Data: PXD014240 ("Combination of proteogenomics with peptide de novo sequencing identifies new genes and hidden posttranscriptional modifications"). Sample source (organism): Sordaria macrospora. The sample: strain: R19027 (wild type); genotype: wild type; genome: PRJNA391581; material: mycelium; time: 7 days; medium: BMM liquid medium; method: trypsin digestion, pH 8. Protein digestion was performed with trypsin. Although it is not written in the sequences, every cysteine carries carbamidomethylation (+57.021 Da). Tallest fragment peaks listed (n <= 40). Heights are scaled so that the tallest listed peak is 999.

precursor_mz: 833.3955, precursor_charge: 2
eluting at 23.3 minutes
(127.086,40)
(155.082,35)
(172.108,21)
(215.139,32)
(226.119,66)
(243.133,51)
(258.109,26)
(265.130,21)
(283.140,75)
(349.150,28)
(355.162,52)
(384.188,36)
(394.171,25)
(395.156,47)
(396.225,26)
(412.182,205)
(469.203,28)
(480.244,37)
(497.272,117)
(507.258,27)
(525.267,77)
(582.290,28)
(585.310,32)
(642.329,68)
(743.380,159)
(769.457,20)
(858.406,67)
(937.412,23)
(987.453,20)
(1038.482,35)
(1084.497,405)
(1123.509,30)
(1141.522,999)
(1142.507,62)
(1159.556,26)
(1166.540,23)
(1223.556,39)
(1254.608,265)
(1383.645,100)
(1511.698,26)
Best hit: GPQEIGPEDTGPQNAR
How sure: confident
Modified residues: none; Chemical formula: C68H108N22O27; Calculated monoisotopic mass: 1664.7754 Da; Mass error: +0.6 ppm; Cleavages seen: 10 of 15; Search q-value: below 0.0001; Neutral mass: 1664.776 Da
Fragment matches:
| m/z | ion |
|---|---|
| 127.086 | a2 |
| 155.082 | b2 |
| 215.139 | internal EI-CO |
| 226.119 | internal PQ |
| 243.133 | internal EI |
| 258.109 | internal QE |
| 265.130 | b3-H2O |
| 283.140 | b3 |
| 355.162 | internal PQE |
| 384.188 | a4 |
| 394.171 | b4-H2O |
| 395.156 | b4-NH3 |
| 412.182 | b4 |
| 497.272 | a5 |
| 507.258 | b5-H2O |
| 525.267 | b5 |
| 582.290 | b6 |
| 585.310 | y5 |
| 642.329 | y6 |
| 743.380 | y7 |
| 858.406 | y8 |
| 987.453 | y9 |
| 1084.497 | y10 |
| 1123.509 | y11-H2O |
| 1141.522 | y11 |
| 1254.608 | y12 |
| 1383.645 | y13 |
| 1511.698 | y14 |